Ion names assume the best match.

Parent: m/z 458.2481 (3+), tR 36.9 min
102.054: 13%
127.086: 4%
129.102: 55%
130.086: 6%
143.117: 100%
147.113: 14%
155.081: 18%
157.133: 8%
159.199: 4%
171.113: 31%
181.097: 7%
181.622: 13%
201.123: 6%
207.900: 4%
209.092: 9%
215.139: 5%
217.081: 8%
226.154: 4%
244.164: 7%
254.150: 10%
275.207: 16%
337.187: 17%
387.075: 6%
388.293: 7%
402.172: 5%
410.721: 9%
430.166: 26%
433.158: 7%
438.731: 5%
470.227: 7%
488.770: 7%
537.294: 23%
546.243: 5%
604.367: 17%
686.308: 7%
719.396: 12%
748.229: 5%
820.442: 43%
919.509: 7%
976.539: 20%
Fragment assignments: y1 +K = 147.113; y2 +K = 275.207; y3 +I = 388.293; y5 +SE = 604.367; y6 +D = 719.396; y7 +T = 820.442; y7++ = 410.721; y8 +V = 919.509; y9 +G = 976.539; y9++ = 488.770; y10++ +P = 537.294; b2 +GL = 171.113; y1-H2O = 129.102; y1-NH3 = 130.086; a2 = 143.117; internal PG-CO = 127.086; internal PG = 155.081; internal VT = 201.123; internal TD = 217.081; internal PGV = 254.150; internal TDSE = 433.158; internal PGVTD = 470.227; imm E = 102.054
Peptide candidates:
1) GLEPGVTDSEIKK - secure, 99%
Modified residues: none
Matched intensity: 77%
Backbone bonds with an ion: 10 of 12
Precursor neutral mass: 1371.722 Da
Cleavage: one end was not made by the enzyme

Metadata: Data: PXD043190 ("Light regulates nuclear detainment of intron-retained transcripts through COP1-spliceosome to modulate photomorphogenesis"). The sample derives from Arabidopsis thaliana. Conditions of this sample: genotype: DCS1 overexpression (YFP tag); treatment: immunoprecipitation bait DCS1 (YFP tag). The protein sample was treated with trypsin for digestion. Fragmentation: HCD; instrument: Orbitrap Fusion.